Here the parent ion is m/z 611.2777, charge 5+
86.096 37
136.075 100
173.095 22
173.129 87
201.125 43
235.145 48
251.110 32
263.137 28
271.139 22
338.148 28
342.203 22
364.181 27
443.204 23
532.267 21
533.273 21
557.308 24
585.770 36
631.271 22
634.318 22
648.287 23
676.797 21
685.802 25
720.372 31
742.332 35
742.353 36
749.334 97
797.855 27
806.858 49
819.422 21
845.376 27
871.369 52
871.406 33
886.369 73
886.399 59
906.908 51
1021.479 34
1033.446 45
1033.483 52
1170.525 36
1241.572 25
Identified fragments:
136.075 → imm Y
749.334 → y7
173.129 → a2
886.399 → y8
906.908 → y16 2+
806.858 → y14 2+
235.145 → internal YV-CO
1033.446 → y9
201.125 → b2
86.096 → imm L/I
742.353 → y13 2+
585.770 → y10 2+
1170.525 → y10
1021.479 → y19 2+
871.406 → y15 2+
263.137 → internal YV
338.148 → y6-NH3 2+
797.855 → y14-H2O 2+
364.181 → b3
1241.572 → y11
685.802 → y12 2+
634.318 → b6
271.139 → internal VGN
676.797 → y12-H2O 2+
Assignment: SIYVGNVDYGATAEELEAHFHGC[Carbamidomethyl]GSVNR
Conf.: very high
Formula: C131H194N38O45S | Theoretical neutral mass: 3051.3781 Da | Mass error: -8.5 ppm | Matched intensity: 67% | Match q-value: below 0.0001 | Observed mass: 3051.352 Da

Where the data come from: The biological source of the sample is Homo sapiens. Experimental condition: material: induced pluripotent stem cells; strain: 32R1-P32. The peptides come from proteins digested with trypsin. Instrument | TripleTOF 5600.